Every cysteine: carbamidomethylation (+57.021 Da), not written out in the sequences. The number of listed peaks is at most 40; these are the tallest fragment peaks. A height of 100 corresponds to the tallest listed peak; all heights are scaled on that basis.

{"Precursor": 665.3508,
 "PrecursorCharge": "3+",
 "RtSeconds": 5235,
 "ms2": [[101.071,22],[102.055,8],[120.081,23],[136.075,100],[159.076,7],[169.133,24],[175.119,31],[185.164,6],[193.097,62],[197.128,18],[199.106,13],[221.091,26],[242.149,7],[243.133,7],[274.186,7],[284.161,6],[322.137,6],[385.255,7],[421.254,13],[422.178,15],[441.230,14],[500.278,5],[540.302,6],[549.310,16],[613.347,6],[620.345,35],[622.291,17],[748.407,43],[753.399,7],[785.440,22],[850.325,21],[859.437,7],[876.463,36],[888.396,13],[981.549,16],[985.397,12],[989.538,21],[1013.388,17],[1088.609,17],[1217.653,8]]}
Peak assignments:
mz,ion
175.12,y1 +R
274.19,y2 +V
421.25,y3 +F
549.31,y4 +Q
620.35,y5 +A
748.41,y6 +Q
876.46,y7 +Q
989.54,y8 +L
1088.61,y9 +V
1217.65,y10 +E
221.09,b2 +GY
322.14,b3 +T
859.44,y7-NH3
888.40,b9-H2O
193.10,a2
159.08,int(TG)
199.11,int(PT)
242.15,int(LQ)
243.13,int(IE)
441.23,int(PTIE)
540.30,int(PTIEV)
101.07,Imm-Q
102.06,Imm-E
120.08,Imm-F
136.08,Imm-Y
Proposed sequence: GYTGSPTIEVLQQAQFVR [99%]
Modified residues: none
Precursor mass error: +1.8 ppm
Backbone bonds with an ion: 12 of 17
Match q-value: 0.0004

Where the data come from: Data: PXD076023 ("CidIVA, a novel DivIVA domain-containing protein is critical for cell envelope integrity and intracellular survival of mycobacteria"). Experimental condition: organism: Mycobacterium smegmatis; material: cell lysate immunoprecipitate; treatment: anti-FLAG pull-down; time: 12 h growth. The digestion used trypsin. Which instrument and fragmentation? orbitrap and HCD.